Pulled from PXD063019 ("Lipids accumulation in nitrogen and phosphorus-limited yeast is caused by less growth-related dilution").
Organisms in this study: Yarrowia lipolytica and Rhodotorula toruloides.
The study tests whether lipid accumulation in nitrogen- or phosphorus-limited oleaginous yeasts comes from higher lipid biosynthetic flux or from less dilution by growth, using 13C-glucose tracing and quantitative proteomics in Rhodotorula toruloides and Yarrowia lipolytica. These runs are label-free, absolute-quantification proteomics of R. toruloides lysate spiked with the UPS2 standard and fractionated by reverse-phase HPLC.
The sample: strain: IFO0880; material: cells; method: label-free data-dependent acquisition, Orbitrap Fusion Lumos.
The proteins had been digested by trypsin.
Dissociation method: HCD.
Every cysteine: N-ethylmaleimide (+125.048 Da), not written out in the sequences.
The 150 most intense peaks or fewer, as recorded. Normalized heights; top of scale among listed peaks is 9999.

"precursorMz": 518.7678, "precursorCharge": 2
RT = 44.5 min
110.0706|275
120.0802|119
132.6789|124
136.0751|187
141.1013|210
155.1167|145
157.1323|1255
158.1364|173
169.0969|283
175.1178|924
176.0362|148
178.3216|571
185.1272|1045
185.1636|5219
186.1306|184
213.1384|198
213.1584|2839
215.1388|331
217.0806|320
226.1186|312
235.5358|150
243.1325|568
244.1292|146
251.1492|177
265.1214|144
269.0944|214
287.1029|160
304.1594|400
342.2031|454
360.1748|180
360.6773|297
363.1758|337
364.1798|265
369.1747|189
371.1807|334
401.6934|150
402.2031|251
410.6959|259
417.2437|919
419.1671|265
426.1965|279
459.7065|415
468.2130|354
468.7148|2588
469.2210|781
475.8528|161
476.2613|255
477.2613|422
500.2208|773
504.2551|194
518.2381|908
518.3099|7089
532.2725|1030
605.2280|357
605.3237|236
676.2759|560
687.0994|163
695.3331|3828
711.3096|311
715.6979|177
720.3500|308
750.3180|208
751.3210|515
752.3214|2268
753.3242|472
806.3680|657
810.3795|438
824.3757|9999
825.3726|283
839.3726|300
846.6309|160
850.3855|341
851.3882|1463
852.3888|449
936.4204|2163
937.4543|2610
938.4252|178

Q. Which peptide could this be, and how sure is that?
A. VLEYDLQ(deam)R
P(correct): 0.99

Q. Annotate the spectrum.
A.
136.08 imm(Y)
175.12 y1
185.16 a2
213.16 b2
215.14 internal-LE-CO
243.13 internal-LE
304.16 y2
342.20 b3
417.24 y3
532.27 y4
695.33 y5
806.37 y6-H2O
824.38 y6
825.37 y6 iso1
937.45 y7

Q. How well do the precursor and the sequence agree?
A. The expected m/z is 518.7691, making the error -2.5 ppm.